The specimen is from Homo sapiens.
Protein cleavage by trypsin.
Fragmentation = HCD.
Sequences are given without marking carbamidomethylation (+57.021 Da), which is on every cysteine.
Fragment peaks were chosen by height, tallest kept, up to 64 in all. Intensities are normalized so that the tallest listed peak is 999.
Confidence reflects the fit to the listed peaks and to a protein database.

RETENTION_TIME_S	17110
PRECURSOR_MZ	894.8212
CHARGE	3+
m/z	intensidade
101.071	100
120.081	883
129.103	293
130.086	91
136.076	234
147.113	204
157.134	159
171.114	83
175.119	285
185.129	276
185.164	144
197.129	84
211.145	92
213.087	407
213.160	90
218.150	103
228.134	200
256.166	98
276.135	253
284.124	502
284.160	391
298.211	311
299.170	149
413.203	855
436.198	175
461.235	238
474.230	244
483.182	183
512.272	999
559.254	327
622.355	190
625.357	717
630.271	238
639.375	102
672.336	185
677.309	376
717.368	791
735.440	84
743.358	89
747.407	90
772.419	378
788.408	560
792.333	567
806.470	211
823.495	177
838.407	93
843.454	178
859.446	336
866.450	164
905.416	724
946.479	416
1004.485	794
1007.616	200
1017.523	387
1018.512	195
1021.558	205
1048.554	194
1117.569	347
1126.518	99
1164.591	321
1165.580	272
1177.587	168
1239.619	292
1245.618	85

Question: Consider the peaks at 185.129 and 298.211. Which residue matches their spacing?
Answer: Delta = 113.082; match: leucine or isoleucine (L/I) (residue mass 113.084).

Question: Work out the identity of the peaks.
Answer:
imm. Q: 101.071
imm. F: 120.081
y1-H2O+: 129.103
y1-NH3+: 130.086
y1+: 147.113
a2+: 157.134
b2+: 185.129
y2+: 218.150
internal ALA: 256.166
internal APD: 284.124
b3+: 298.211
y4+: 461.235
b7-NH3+: 622.355
b7+: 639.375
internal PDAFQI: 672.336
y6+: 677.309
b8-NH3+: 735.440
y7+: 792.333
b9-NH3+: 806.470
b9+: 823.495
y15++: 838.407
y8+: 905.416
y9+: 1004.485
b11+: 1007.616
y10+: 1117.569
y11+: 1245.618

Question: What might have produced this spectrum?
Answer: ALLVNAGLALAPDAFQIVLDSENEAK [99%]

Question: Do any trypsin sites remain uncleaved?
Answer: None.

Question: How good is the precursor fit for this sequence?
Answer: Since the calculated m/z is 894.8165, the error works out to +5.3 ppm.

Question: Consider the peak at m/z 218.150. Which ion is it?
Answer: m/z 218.150 = y2+; the last 2 residues (AK), charge 1+.